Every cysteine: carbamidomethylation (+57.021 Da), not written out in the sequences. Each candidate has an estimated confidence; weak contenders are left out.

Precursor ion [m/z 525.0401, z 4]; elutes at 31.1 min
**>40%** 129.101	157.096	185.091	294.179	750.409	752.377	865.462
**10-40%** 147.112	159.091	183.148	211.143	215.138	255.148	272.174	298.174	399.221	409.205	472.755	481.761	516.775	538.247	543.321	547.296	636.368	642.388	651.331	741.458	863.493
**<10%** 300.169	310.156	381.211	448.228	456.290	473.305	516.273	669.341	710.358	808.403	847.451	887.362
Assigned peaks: y4 = 456.290; y5 = 543.321; y6 = 642.388; y7 = 741.458
Leading candidate: LVELLMHNDYKVVSPALR, tentative
Measured neutral mass: 2096.131 Da

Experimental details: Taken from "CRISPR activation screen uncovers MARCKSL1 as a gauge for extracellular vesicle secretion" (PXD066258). The biological material was derived from Homo sapiens. Cleaved with trypsin. The spectra were recorded with HCD fragmentation.